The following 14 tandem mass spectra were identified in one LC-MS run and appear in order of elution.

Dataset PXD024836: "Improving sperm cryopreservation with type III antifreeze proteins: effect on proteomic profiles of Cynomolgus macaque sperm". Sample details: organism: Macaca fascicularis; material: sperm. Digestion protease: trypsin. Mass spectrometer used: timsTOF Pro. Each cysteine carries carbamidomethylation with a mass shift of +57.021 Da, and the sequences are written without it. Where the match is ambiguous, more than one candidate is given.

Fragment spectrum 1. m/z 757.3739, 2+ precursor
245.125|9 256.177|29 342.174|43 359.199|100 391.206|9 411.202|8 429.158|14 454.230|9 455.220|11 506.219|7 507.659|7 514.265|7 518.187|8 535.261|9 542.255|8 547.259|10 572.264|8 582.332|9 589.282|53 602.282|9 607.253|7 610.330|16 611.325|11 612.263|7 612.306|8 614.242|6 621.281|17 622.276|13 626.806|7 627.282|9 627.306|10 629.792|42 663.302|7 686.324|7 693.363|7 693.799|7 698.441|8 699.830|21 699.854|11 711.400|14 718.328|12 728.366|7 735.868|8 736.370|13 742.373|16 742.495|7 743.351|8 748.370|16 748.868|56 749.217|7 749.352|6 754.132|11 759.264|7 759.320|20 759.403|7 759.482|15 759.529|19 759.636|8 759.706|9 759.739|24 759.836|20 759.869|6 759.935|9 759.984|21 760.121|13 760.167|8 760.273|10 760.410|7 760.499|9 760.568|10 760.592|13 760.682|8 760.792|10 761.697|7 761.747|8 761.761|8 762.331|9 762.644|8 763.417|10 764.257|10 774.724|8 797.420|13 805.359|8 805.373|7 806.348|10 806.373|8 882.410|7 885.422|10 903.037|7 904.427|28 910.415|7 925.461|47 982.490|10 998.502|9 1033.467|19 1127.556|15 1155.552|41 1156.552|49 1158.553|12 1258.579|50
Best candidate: VRPQEVSETEPSR
Estimated probability: 99%
PTMs: none
Calculated monoisotopic mass: 1512.7532 Da
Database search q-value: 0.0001
Residues whose order the peaks leave open: V1-R2, P3-Q4, T9-E10, S12-R13
Ions assigned:
y3+ 359.199
prec-NH3++ 748.868
y5+ 589.282
y11+ 1258.579
b10+ isotope 1156.552
b8+ 925.461
y3-NH3+ 342.174
y11++ 629.792
b10+ 1155.552
b2+ 256.177
y8+ 904.427
y9+ 1033.467
y11-NH3++ 621.281
b5+ 610.330
prec-H2O++ 748.370
a10+ 1127.556
y6+ 718.328
b11++ isotope 627.306
b8-H2O++ 454.230
y2-NH3+ 245.125
a5+ 582.332
y5-NH3+ 572.264
y7+ 805.359
b11++ 626.806

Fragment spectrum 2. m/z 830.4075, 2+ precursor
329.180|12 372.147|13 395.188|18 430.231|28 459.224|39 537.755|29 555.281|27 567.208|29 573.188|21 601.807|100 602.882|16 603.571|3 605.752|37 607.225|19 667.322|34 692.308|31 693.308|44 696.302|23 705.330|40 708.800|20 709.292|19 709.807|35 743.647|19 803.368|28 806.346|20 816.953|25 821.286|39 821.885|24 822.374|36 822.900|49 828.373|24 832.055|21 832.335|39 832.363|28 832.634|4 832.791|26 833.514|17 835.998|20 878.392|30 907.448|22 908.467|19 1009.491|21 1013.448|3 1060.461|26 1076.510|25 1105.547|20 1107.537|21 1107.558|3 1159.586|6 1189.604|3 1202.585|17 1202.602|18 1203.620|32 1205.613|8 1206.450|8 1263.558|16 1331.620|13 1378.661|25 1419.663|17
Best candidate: ITNEPPTGMHANLHK
Estimated probability: 90%
PTMs: none
Calculated monoisotopic mass: 1658.8199 Da
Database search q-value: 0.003
Residues whose order the peaks leave open: I1-N3, P6-T7, G8-N12, L13-K15
Ions assigned:
y11++ 601.807
b5+ 555.281
prec-NH3++ 821.885
y8+ 907.448
y10+ 1105.547
y11+ 1202.602
b12+ 1263.558
y12+ 1331.620
b3+ 329.180

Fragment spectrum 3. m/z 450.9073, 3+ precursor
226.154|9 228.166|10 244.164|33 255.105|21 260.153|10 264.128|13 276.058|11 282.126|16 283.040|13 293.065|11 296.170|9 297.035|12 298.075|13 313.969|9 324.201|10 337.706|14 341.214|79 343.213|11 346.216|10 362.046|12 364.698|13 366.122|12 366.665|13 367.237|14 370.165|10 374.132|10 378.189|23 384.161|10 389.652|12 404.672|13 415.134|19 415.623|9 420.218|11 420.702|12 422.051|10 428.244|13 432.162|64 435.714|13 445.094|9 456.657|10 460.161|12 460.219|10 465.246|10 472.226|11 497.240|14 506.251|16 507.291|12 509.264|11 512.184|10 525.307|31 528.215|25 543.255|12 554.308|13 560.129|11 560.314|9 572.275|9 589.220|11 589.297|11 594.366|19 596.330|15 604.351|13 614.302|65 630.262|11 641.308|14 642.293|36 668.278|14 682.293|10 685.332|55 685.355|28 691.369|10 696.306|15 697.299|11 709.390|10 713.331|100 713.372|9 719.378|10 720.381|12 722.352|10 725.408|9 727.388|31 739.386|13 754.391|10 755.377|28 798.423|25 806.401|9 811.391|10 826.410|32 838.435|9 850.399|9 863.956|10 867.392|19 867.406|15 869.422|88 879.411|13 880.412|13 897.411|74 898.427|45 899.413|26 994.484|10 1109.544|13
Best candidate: LCDRPLAPSPPK
Estimated probability: 99%
PTMs: only the fixed ones
Calculated monoisotopic mass: 1349.7126 Da
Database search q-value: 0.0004
Residues whose order the peaks leave open: L1-P5, P11-K12
Ions assigned:
y3+ 341.214
a5+ 614.302
b5+ 642.293
y2+ 244.164
b7+ 826.410
b6+ 755.377
b4-NH3+ 528.215
a7+ 798.423
b6++ 378.189
y6+ 596.330
b9-NH3++ 497.240
y4+ 428.244
y5-H2O+ 507.291
y2-H2O+ 226.154

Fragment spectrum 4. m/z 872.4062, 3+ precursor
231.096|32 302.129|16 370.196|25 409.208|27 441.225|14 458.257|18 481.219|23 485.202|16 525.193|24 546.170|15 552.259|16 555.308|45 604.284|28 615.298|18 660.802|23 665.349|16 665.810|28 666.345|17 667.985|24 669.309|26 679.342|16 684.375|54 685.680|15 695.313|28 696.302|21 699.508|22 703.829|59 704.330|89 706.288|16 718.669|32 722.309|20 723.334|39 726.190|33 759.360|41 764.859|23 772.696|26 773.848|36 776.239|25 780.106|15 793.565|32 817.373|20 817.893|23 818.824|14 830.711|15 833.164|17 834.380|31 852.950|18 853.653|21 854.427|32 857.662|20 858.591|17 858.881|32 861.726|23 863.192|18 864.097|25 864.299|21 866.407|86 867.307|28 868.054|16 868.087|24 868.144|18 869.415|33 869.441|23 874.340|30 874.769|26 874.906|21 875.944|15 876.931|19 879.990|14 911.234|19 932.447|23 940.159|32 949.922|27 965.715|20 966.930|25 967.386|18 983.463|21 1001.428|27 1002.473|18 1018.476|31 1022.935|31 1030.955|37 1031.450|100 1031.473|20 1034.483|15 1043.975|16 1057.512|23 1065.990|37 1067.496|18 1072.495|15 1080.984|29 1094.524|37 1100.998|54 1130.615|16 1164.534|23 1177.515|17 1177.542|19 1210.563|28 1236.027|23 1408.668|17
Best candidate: ATELAEHQTIDQAHSNADQPPVDK
Estimated probability: 99%
PTMs: none
Calculated monoisotopic mass: 2614.2259 Da
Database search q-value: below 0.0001
Residues whose order the peaks leave open: A1-E3, A5-E6, Q8-T9, H14-S15, A17-D18, P21-V22, D23-K24
Ions assigned:
y13++ isotope 704.330
prec-H2O+++ 866.407
y13++ 703.829
y20++ 1100.998
y5+ 555.308
b10+ 1094.524
b19++ 1030.955
y13-NH3++ 695.313
y11++ 604.284
b12++ 669.309
b18++ 966.930
y15++ 817.893
b12-NH3++ 660.802
b14-NH3++ 764.859
y8+ 869.441
y17++ 932.447
y9+ 983.463
b22++ 1177.542
b6+ 615.298
y4+ 458.257
y6-NH3+ 666.345
b13+ 1408.668
b3+ 302.129
y6-H2O+ 665.349
y4-NH3+ 441.225

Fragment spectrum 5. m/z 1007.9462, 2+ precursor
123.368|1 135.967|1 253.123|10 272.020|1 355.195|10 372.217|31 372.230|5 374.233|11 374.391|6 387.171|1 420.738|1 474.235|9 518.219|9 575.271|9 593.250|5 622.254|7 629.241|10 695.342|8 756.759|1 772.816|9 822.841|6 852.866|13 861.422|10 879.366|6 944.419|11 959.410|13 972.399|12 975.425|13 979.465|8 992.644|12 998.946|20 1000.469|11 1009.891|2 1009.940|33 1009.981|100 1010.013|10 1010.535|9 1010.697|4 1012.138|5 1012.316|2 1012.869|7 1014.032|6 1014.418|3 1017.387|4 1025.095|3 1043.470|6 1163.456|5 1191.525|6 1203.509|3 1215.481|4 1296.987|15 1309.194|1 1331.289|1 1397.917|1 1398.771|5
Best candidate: VPNYTSGSQHCPWEPQK
Estimated probability: 90%
PTMs: only the fixed ones
Calculated monoisotopic mass: 2013.9003 Da
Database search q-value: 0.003
Residues whose order the peaks leave open: V1-N3, S6-H10, C11-E14, P15-K17
Ions assigned:
prec-H2O++ 998.946
y14++ 852.866
y7+ 944.419
y3-NH3+ 355.195
b5+ 575.271
b4+ 474.235
y9-H2O+ 1191.525
y3+ 372.230

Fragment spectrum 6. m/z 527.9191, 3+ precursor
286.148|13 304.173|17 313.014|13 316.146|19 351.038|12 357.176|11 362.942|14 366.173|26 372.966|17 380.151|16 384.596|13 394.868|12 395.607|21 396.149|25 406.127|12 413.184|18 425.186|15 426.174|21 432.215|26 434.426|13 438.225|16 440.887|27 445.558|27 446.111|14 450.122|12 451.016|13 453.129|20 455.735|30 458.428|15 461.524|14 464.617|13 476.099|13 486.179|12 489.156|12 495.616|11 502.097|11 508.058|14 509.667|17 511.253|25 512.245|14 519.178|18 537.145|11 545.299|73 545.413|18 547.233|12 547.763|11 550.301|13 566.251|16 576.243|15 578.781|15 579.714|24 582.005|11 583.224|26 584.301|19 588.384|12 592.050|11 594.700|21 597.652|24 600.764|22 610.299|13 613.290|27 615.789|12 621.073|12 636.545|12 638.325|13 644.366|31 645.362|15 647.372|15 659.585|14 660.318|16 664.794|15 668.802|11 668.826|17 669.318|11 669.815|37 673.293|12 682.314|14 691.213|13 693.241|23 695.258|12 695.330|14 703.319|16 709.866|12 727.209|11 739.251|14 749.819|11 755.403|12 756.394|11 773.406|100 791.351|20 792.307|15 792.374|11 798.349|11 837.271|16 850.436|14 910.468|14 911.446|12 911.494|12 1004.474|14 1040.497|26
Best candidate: DLQWEHEVLEQR
Estimated probability: 99%
PTMs: none
Calculated monoisotopic mass: 1580.7583 Da
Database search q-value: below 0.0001
Residues whose order the peaks leave open: D1-Q3, W4-E5, E10-R12
Ions assigned:
y6+ 773.406
y4+ 545.299
y5+ 644.366
y7++ 455.735
y9++ 613.290
y3+ 432.215
internal-HEV 366.173
internal-EHE 396.149
y8-H2O++ 511.253
y7+ 910.468
y2-NH3+ 286.148
y6-H2O+ 755.403
b3+ 357.176

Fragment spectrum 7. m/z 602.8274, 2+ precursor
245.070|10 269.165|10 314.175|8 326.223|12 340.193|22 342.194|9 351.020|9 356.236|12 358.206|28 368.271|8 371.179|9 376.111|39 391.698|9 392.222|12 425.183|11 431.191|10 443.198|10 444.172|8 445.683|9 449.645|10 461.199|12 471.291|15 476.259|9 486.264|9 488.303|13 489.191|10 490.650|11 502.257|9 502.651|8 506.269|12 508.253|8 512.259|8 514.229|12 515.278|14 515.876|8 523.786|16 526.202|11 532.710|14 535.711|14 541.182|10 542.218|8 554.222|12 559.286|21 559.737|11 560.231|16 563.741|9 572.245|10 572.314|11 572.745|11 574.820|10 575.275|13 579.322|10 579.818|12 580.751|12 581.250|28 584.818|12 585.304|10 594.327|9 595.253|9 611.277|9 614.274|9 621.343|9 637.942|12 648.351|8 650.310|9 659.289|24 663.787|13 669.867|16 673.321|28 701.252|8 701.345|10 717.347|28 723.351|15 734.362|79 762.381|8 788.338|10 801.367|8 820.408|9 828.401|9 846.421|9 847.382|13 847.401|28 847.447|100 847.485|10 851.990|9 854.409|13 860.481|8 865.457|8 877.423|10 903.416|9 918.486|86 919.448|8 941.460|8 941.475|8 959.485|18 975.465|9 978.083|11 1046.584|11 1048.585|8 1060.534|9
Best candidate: GTKALMDEIVK
Estimated probability: 99%
PTMs: none
Calculated monoisotopic mass: 1203.6533 Da
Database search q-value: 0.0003
Residues whose order the peaks leave open: G1-T2, M6-D7, E8-I9, V10-K11
Ions assigned:
y7+ 847.447
y8+ 918.486
y6+ 734.362
internal-MDE 376.111
b4+ 358.206
b7+ 717.347
b4-H2O+ 340.193
b9+ 959.485
y9++ 523.786
b5+ 471.291
y9-NH3++ 515.278
y4+ 488.303
y9+ 1046.584
b6-NH3+ 585.304
internal-ALMD 431.191
prec-NH3++ 594.327
b8-H2O+ 828.401
b9-H2O+ 941.475

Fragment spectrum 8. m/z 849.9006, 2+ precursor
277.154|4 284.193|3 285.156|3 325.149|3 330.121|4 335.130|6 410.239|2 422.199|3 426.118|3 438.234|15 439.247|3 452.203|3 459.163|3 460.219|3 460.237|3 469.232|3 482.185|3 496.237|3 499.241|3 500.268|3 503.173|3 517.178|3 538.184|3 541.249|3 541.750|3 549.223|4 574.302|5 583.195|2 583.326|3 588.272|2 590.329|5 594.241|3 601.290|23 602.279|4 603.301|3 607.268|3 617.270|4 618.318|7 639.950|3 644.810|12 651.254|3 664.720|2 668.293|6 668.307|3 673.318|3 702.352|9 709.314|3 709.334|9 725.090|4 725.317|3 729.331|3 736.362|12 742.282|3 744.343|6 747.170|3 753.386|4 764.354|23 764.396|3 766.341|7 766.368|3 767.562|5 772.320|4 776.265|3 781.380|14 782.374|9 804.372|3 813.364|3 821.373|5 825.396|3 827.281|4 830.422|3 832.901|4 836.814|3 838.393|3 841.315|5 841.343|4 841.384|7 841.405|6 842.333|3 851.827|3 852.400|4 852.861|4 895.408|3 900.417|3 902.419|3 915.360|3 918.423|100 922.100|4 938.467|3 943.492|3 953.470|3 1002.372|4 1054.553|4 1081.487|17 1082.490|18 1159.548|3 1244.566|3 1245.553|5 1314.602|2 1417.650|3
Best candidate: GLIGNYYPGPGNYGEK
Estimated probability: 90%
PTMs: none
Calculated monoisotopic mass: 1697.8049 Da
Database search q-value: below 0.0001
Residues whose order the peaks leave open: G1-I3, G4-N5, P10-N12, Y13-K16
Ions assigned:
y9+ 918.423
b6-NH3+ 601.290
y7+ 764.354
y10+ isotope 1082.490
y10+ 1081.487
b5-NH3+ 438.234
b7+ 781.380
b6+ 618.318
prec-NH3++ 841.384
internal-GNY 335.130
y8+ 821.373
a6+ 590.329
a7+ 753.386
y4+ 496.237
y10++ isotope 541.750
b3+ 284.193
y10++ 541.249
internal-IGN 285.156
y9-H2O+ 900.417
y11+ 1244.566

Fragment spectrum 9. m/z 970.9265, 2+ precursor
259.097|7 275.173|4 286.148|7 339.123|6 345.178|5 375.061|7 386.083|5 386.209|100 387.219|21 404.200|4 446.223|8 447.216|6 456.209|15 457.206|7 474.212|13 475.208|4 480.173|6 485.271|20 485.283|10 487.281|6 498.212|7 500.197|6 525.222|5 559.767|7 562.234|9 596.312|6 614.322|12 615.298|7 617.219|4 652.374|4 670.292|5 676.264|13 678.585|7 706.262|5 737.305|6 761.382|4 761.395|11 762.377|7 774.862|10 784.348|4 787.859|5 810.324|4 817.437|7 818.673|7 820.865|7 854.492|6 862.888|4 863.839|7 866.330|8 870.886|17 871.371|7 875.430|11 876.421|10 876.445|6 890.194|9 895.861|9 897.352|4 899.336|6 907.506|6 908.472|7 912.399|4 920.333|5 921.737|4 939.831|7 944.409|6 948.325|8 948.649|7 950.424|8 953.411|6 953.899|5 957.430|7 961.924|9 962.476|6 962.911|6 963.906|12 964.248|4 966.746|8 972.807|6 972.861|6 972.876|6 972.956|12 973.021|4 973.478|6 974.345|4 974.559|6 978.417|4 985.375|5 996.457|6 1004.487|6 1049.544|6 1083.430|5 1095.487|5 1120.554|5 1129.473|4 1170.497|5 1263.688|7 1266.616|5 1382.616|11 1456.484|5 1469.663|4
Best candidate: EASSVSDFDQNFEVPNR
Estimated probability: 99%
PTMs: none
Calculated monoisotopic mass: 1939.8548 Da
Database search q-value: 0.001
Residues whose order the peaks leave open: E1-A2, S3-V5, S6-D7, D9-Q10, P15-R17
Ions assigned:
y3+ 386.209
y15++ 870.886
b5-H2O+ 456.209
b5+ 474.212
b7+ 676.264
y5+ 614.322
y7+ 875.430
y6+ 761.395
y13-H2O++ 774.862
y4+ 485.283
prec-H2O++ 961.924
a5+ 446.223
y9++ 559.767
y5-H2O+ 596.312

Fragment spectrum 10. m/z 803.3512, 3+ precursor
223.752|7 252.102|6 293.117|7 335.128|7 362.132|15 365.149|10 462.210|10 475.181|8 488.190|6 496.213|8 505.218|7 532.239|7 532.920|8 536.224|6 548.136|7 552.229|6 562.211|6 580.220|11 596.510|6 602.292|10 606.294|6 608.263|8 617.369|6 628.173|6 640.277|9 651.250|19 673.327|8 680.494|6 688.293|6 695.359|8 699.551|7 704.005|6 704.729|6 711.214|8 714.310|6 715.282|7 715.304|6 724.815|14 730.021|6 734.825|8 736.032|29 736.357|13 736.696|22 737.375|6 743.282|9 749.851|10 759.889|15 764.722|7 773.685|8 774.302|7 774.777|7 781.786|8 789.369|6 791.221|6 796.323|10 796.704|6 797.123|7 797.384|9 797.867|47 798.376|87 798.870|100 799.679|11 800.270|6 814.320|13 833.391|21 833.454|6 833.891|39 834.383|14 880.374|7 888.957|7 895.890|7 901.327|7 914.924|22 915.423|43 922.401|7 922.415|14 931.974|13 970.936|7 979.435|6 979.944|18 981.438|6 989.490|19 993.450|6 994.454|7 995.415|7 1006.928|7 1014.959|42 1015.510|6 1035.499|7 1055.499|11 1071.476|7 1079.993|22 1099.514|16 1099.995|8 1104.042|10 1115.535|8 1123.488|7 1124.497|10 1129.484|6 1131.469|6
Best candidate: YSEAEYAPPMYIAEMEKEEK
Estimated probability: 90%
PTMs: none
Calculated monoisotopic mass: 2407.0600 Da
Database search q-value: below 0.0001
Residues whose order the peaks leave open: Y1-E3, P8-I12, E14-E19
Ions assigned:
y13++ isotope 798.376
y13++ 797.867
y15++ isotope 915.423
y17++ 1014.959
y14++ isotope 833.891
y15++ 914.924
y14++ 833.391
b3-H2O+ 362.132
y7+ 922.415
b7+ 814.320
b5+ 580.220
b7-H2O+ 796.323
b6+ 743.282
y8+ isotope 994.454
y16-NH3++ 970.936
a6+ 715.282
y8+ 993.450
a5+ 552.229
b5-H2O+ 562.211
b19++ 1131.469
y13-NH3++ 789.369
y16++ 979.435

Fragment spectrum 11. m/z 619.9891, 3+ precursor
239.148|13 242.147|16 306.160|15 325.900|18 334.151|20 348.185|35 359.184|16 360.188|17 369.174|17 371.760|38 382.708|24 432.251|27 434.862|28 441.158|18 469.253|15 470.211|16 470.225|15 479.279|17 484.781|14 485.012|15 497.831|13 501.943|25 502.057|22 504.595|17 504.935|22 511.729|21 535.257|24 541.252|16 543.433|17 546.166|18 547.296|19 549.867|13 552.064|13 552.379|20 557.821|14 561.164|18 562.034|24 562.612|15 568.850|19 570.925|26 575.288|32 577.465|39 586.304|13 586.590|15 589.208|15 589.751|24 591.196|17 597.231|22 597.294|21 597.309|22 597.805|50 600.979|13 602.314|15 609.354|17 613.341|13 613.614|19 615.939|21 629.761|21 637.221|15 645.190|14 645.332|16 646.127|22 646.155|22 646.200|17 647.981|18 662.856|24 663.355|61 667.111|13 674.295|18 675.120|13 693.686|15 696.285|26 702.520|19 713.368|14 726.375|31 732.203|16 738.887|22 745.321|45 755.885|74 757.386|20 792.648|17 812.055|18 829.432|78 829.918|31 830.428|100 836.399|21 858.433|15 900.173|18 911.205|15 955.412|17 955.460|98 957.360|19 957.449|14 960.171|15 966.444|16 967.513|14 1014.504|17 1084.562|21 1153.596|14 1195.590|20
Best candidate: SLFWLQKPLEEQPDK
Estimated probability: 90%
PTMs: none
Calculated monoisotopic mass: 1856.9672 Da
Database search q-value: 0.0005
Residues whose order the peaks leave open: S1-L2, L5-K7, E10-Q12, P13-K15
Ions assigned:
y8+ 955.460
y13++ 829.432
y12++ 755.885
y10-NH3++ 597.805
y6+ 745.321
b3+ 348.185
y11++ 662.856
y10-H2O++ 597.309
b6-H2O+ 757.386
y3+ 359.184
y4-NH3+ 470.225
y7+ 858.433
b10-NH3++ 613.341

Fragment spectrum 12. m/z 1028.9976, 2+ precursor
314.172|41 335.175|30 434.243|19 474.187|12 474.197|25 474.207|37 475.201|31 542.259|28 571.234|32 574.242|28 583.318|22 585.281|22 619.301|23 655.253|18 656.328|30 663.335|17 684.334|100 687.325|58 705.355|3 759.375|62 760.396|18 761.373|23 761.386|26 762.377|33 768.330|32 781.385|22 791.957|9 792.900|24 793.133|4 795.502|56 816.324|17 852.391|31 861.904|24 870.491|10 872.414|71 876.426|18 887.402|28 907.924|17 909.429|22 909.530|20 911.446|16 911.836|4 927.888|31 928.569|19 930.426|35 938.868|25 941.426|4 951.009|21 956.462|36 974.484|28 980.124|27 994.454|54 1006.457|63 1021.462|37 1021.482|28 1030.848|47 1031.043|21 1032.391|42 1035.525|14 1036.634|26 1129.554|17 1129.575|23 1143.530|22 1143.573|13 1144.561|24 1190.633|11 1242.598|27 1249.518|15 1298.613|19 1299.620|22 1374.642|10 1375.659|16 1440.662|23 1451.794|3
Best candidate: IEACPIPQFAGNPPMTWK
Estimated probability: 90%
PTMs: only the fixed ones
Calculated monoisotopic mass: 2055.9910 Da
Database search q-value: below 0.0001
Residues whose order the peaks leave open: I1-E2, P5-I6, F9-A10, G11-N12, P13-M15, T16-K18
Ions assigned:
b6+ 684.334
y15++ 872.414
y6+ 759.375
y12++ 687.325
b3+ 314.172
y8+ 930.426
b4+ 474.197
internal-PIPQF 583.318
b7+ 781.385
b8+ 909.429
b12+ isotope 1299.620
y3+ 434.243
b12+ 1298.613
y16++ 907.924

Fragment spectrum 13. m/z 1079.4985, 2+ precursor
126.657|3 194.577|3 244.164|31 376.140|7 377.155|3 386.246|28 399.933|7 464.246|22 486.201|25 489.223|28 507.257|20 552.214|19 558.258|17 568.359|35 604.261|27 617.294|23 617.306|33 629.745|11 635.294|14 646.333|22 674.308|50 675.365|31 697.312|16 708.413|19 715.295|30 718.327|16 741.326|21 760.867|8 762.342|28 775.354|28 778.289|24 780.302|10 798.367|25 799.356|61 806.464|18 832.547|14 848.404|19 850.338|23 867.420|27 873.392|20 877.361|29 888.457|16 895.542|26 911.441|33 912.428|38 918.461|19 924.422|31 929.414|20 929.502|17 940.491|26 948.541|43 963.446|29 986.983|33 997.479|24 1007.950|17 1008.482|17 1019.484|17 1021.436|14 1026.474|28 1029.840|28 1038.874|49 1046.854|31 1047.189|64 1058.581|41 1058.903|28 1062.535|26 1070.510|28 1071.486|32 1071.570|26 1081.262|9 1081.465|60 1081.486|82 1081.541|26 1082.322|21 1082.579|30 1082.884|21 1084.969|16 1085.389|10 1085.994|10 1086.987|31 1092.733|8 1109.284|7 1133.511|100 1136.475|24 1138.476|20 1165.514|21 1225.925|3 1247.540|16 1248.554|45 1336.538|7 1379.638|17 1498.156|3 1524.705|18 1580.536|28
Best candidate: LGSFETYINPQEWEGYPK
Estimated probability: 90%
PTMs: none
Calculated monoisotopic mass: 2157.0055 Da
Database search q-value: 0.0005
Residues whose order the peaks leave open: L1-T6, P10-E12, W13-E14, G15-Y16, P17-K18
Ions assigned:
y9+ 1133.511
b8+ 911.441
y2+ 244.164
y6-NH3+ 762.342
prec-H2O++ 1070.510
b7+ 798.367
b6-H2O+ 617.294
y4+ 464.246
y9-H2O++ 558.258
b12+ 1379.638
y10+ 1247.540
b6+ 635.294

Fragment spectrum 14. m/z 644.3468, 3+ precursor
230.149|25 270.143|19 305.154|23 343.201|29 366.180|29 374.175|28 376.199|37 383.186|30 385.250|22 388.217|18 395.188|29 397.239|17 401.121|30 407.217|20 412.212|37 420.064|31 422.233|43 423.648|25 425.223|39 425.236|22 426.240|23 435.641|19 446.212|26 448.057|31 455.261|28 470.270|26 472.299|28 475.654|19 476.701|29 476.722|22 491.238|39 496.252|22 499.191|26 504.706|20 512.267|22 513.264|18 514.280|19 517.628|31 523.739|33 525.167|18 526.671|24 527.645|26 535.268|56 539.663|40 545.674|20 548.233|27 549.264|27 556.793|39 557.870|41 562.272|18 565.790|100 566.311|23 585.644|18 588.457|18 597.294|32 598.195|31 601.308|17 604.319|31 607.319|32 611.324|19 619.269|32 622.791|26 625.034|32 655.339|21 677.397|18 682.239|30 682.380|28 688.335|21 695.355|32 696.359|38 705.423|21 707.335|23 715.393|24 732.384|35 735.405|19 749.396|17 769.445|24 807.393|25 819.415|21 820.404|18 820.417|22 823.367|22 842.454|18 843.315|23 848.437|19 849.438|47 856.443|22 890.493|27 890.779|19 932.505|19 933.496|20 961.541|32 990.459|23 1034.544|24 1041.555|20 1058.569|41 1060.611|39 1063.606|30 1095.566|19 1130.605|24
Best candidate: ELSLASVTPTLSQLTDQK
Estimated probability: 90%
PTMs: none
Calculated monoisotopic mass: 1930.0259 Da
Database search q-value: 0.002
Residues whose order the peaks leave open: E1-A5, V7-T8, P9-T10, T15-K18
Ions assigned:
y10++ 565.790
y4+ 491.238
y10-H2O++ 556.793
y6+ 732.384
y11-H2O++ 607.319
y5+ 604.319
b7-H2O+ 682.380
y10+ 1130.605
b4-H2O+ 425.236
y7+ isotope 820.417
y7+ 819.415
y8+ 932.505
b5+ 514.280
b6+ 601.308